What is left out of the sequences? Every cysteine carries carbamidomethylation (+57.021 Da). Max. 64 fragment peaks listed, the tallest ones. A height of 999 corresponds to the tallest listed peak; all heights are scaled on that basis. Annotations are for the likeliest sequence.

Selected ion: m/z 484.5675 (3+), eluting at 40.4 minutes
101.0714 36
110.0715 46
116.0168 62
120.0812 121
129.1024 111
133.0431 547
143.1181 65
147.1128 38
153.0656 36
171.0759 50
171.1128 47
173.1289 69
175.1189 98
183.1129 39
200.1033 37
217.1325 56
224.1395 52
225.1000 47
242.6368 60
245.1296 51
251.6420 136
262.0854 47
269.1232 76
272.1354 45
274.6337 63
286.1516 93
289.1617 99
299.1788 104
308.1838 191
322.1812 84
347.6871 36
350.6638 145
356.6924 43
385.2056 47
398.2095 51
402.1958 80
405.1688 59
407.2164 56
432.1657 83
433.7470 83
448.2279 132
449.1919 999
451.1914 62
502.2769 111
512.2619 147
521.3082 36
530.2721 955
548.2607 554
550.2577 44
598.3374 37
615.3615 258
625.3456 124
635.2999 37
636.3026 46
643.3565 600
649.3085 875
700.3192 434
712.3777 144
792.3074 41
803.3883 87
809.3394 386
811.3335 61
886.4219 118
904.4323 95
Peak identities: 175.1189 is y1 +R, 289.1617 is y2 +N, 449.1919 is y3 +C, 225.1000 is y3++, 548.2607 is y4 +V, 274.6337 is y4++, 649.3085 is y5 +T, 809.3394 is y6 +C, 405.1688 is y6++, 286.1516 is b2 +ER, 530.2721 is b4 +PF, 643.3565 is b5 +I, 322.1812 is b5++, 803.3883 is b6 +C, 402.1958 is b6++, 904.4323 is b7 +T, 272.1354 is y2-NH3, 432.1657 is y3-NH3, 792.3074 is y6-NH3, 269.1232 is b2-NH3, 512.2619 is b4-H2O, 625.3456 is b5-H2O, 886.4219 is b7-H2O, 502.2769 is a4, 615.3615 is a5, 217.1325 is internal-PF-CO, 245.1296 is internal-PF, 262.0854 is internal-CT, 120.0812 is immonium F, 133.0431 is immonium C(cam)
Plausible peptides:
#1 ERPFICTVCNR - confident
Modifications: only the fixed ones | Formula: C60H98N20O18S2 | Calculated monoisotopic mass: 1450.6809 Da | Share of listed intensity explained: 72% | Protein's organism: Homo sapiens | Measured neutral mass: 1450.681 Da | Residues the ladder does not order: E1-R2, P3-F4

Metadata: Species of origin: Homo sapiens. Enzymatic digestion was performed using trypsin. Tandem mass spectra were obtained by HCD.